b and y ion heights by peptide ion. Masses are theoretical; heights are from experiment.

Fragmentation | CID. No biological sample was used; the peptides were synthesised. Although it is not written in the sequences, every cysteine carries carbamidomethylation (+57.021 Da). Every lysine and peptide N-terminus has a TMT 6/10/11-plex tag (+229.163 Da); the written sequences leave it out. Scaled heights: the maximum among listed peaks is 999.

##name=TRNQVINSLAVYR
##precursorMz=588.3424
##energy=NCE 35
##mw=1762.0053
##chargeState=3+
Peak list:
175.119 -> 108 y1
244.163 -> 54 b2(2+)
254.648 -> 13 y4(2+)
301.185 -> 243 b3(2+)
311.190 -> 13 y5(2+)
331.218 -> 54 b1
338.182 -> 54 y2
365.214 -> 162 b4(2+)
414.748 -> 216 b5(2+)
437.251 -> 108 y3
468.269 -> 81 y8(2+)
471.290 -> 257 b6(2+)
487.319 -> 149 b2
508.288 -> 432 y4
517.803 -> 108 y9(2+)
528.312 -> 283 b7(2+)
571.828 -> 797 b8(2+)
581.833 -> 648 y10(2+)
601.362 -> 162 b3
621.372 -> 216 y5
628.370 -> 432 b9(2+)
638.854 -> 54 y11(2+)
663.888 -> 999 b10(2+)
708.404 -> 257 y6
713.422 -> 878 b11(2+)
716.905 -> 108 y12(2+)
729.421 -> 40 b4
794.954 -> 283 b12(2+)
822.447 -> 432 y7
828.489 -> 81 b5
935.531 -> 230 y8
941.573 -> 54 b6
1034.599 -> 54 y9
1055.616 -> 13 b7
1162.658 -> 40 y10
1276.701 -> 27 y11
1326.769 -> 27 b10

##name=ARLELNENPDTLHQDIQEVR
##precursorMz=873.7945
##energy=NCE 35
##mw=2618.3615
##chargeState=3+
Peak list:
274.187 -> 166 y2
403.230 -> 55 y3
457.308 -> 28 b2
463.785 -> 55 b6(2+)
512.762 -> 278 y8(2+)
528.306 -> 139 b7(2+)
531.289 -> 111 y4
570.393 -> 28 b3
585.327 -> 333 b8(2+)
619.828 -> 139 y10(2+)
633.854 -> 83 b9(2+)
644.373 -> 638 y5
677.341 -> 28 y11(2+)
691.367 -> 999 b10(2+)
699.435 -> 139 b4
725.868 -> 416 y12(2+)
741.891 -> 250 b11(2+)
759.400 -> 416 y6
782.889 -> 139 y13(2+)
798.433 -> 333 b12(2+)
812.519 -> 83 b5
847.411 -> 166 y14(2+)
887.458 -> 527 y7
904.432 -> 28 y15(2+)
926.562 -> 83 b6
930.992 -> 111 b14(2+)
960.974 -> 55 y16(2+)
988.505 -> 777 b15(2+)
1024.517 -> 666 y8
1025.495 -> 305 y17(2+)
1045.047 -> 83 b16(2+)
1055.605 -> 250 b7
1082.037 -> 28 y18(2+)
1109.077 -> 83 b17(2+)
1137.601 -> 139 y9
1160.088 -> 250 y19(2+)
1169.648 -> 444 b8
1173.598 -> 583 b18(2+)
1223.132 -> 222 b19(2+)
1238.649 -> 278 y10
1353.676 -> 55 y11
1381.727 -> 194 b10
1450.729 -> 139 y12
1482.775 -> 55 b11
1564.771 -> 28 y13
1595.859 -> 139 b12

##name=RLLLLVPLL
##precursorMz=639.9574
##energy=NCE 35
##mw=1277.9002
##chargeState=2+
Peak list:
245.186 -> 40 y2
342.239 -> 190 y3
363.265 -> 30 b4(2+)
386.271 -> 20 b1
419.807 -> 50 b5(2+)
441.307 -> 30 y4
469.342 -> 240 b6(2+)
499.355 -> 120 b2
517.868 -> 490 b7(2+)
554.391 -> 100 y5
574.410 -> 779 b8(2+)
612.439 -> 999 b3
667.475 -> 20 y6
725.523 -> 30 b4
838.608 -> 100 b5
937.676 -> 500 b6
1034.729 -> 60 b7

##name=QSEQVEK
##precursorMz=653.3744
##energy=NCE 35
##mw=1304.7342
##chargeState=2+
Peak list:
358.229 -> 330 b1
376.276 -> 529 y1
431.248 -> 10 y5(2+)
445.261 -> 140 b2
505.318 -> 410 y2
574.303 -> 589 b3
604.387 -> 340 y3
702.362 -> 410 b4
732.445 -> 380 y4
801.430 -> 270 b5
861.488 -> 200 y5
930.473 -> 579 b6
948.520 -> 999 y6

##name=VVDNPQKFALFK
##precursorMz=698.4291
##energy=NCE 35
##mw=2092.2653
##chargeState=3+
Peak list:
329.239 -> 80 b1
376.276 -> 170 y1
428.307 -> 60 b2
523.344 -> 150 y2
543.334 -> 559 b3
606.399 -> 110 y6(2+)
620.377 -> 330 b7(2+)
636.428 -> 140 y3
657.377 -> 130 b4
670.429 -> 490 y7(2+)
707.465 -> 90 y4
718.955 -> 310 y8(2+)
729.429 -> 220 b9(2+)
775.977 -> 999 y9(2+)
785.971 -> 230 b10(2+)
833.490 -> 100 y10(2+)
854.534 -> 150 y5
859.506 -> 70 b11(2+)
882.488 -> 200 b6
1211.792 -> 20 y6
1239.746 -> 80 b7

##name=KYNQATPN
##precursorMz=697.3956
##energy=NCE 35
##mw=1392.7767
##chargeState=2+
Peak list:
230.114 -> 60 y2
331.161 -> 20 y3
496.800 -> 50 b4(2+)
532.319 -> 140 b5(2+)
582.843 -> 999 b6(2+)
587.428 -> 20 b1
631.369 -> 20 b7(2+)
644.300 -> 20 y6
750.491 -> 10 b2
864.534 -> 10 b3
992.593 -> 20 b4
1063.630 -> 60 b5
1164.678 -> 190 b6

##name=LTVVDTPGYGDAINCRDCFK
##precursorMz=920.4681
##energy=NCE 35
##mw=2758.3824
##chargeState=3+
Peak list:
343.254 -> 100 b1
376.276 -> 225 y1
444.302 -> 75 b2
523.344 -> 50 y2
543.370 -> 100 b3
557.770 -> 25 y6(2+)
614.792 -> 50 y7(2+)
642.439 -> 125 b4
671.334 -> 50 y8(2+)
683.375 -> 175 y3
706.852 -> 674 y9(2+)
757.466 -> 549 b5
764.366 -> 100 y10(2+)
792.877 -> 150 y11(2+)
798.402 -> 125 y4
858.513 -> 275 b6
951.445 -> 275 y14(2+)
955.566 -> 50 b7
981.501 -> 50 b16(2+)
1001.969 -> 999 y15(2+)
1012.588 -> 75 b8
1039.015 -> 150 b17(2+)
1059.483 -> 125 y16(2+)
1109.017 -> 175 y17(2+)
1114.533 -> 25 y6
1119.030 -> 50 b18(2+)
1158.551 -> 150 y18(2+)
1175.651 -> 125 b9
1192.564 -> 150 b19(2+)
1209.075 -> 150 y19(2+)
1341.661 -> 25 y8
1347.699 -> 250 b11
1412.698 -> 50 y9

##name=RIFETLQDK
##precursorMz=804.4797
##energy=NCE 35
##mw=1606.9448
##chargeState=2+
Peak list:
376.276 -> 689 y1
386.271 -> 60 b1
491.303 -> 50 y2
499.355 -> 20 b2
611.848 -> 80 y8(2+)
616.845 -> 250 b8(2+)
619.361 -> 70 y3
646.424 -> 30 b3
732.445 -> 50 y4
775.466 -> 270 b4
833.493 -> 190 y5
876.514 -> 30 b5
962.536 -> 30 y6
989.598 -> 40 b6
1109.604 -> 70 y7
1117.657 -> 80 b7
1222.688 -> 130 y8
1232.684 -> 999 b8

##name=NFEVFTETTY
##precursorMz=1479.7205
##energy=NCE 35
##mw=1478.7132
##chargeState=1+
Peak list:
491.282 -> 90 b2
620.324 -> 569 b3
719.393 -> 609 b4
866.461 -> 609 b5
967.509 -> 400 b6
1096.551 -> 999 b7
1197.599 -> 679 b8
1298.647 -> 370 b9

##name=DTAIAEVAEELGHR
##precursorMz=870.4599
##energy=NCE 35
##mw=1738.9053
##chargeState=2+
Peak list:
312.178 -> 30 y2
345.197 -> 270 b1
369.199 -> 60 y3
446.245 -> 270 b2
482.283 -> 330 y4
517.282 -> 579 b3
611.326 -> 350 y5
612.323 -> 80 y11(2+)
630.366 -> 599 b4
647.841 -> 20 y12(2+)
698.365 -> 40 y13(2+)
701.403 -> 390 b5
740.369 -> 150 y6
783.404 -> 100 b13(2+)
811.406 -> 410 y7
830.446 -> 999 b6
910.474 -> 519 y8
929.514 -> 450 b7
1000.551 -> 250 b8
1039.517 -> 390 y9
1110.554 -> 829 y10
1129.594 -> 350 b9
1223.638 -> 350 y11
1258.636 -> 330 b10
1294.675 -> 240 y12
1371.720 -> 110 b11
1395.723 -> 350 y13
1428.742 -> 170 b12
1565.801 -> 170 b13